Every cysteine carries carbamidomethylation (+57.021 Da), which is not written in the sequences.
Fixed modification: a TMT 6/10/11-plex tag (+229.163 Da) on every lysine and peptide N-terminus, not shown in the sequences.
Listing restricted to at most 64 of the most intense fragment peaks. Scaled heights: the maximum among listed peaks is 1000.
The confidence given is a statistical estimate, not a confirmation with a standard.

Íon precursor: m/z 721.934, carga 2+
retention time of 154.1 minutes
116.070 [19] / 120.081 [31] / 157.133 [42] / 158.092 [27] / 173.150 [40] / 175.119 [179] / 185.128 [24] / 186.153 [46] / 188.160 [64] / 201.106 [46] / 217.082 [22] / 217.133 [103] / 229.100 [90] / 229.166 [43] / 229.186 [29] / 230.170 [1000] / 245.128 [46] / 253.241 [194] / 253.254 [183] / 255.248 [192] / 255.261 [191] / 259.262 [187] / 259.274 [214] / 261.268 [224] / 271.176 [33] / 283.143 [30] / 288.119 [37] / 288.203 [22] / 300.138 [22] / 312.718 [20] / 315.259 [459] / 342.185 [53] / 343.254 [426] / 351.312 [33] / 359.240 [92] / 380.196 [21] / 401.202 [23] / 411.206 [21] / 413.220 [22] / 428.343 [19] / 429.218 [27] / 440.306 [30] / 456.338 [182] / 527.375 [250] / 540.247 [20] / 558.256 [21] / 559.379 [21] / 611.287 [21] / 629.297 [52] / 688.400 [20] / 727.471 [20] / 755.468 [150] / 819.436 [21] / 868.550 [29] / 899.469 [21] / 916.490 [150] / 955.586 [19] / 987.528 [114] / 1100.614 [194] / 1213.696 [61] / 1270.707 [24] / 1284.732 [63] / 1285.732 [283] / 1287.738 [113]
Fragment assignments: 158.092 -> y1-NH3+, 175.119 -> y1+, 230.170 -> whole tag, 271.176 -> y2-NH3+, 288.119 -> internal SEA, 288.203 -> y2+, 300.138 -> internal APM, 315.259 -> a1+, 342.185 -> internal PML, 343.254 -> b1+, 359.240 -> y3+, 401.202 -> internal LSEA, 413.220 -> internal LAPM, 428.343 -> a2+, 429.218 -> internal PMLS, 456.338 -> b2+, 527.375 -> b3+, 558.256 -> internal PMLSE, 629.297 -> internal PMLSEA, 688.400 -> y6+, 727.471 -> a5+, 755.468 -> b5+, 819.436 -> y7+, 868.550 -> b6+, 899.469 -> y8-NH3+, 916.490 -> y8+, 955.586 -> b7+, 987.528 -> y9+, 1100.614 -> y10+
What it could be:
#1 ILAPMLSEAIR | secure, 99%
Bond coverage: 10 of 10; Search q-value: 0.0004; Protein match: Trifunctional enzyme subunit alpha, mitochondrial (MGAL_10B033388, A0A8B6CMG1); Protein's organism: Mytilus galloprovincialis; Measured neutral mass: 1441.853 Da

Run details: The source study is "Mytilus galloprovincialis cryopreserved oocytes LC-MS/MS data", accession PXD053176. Material from Mytilus galloprovincialis was analysed. Conditions of this sample: material: oocytes; multiplexed conditions: seawater control, DMSO 1.5 M, ethylene glycol 1.5 M, each cryoprotectant with flash freezing or monitored slow freezing; fraction: 8. For digestion, trypsin was used. Spectra from LTQ Orbitrap Elite.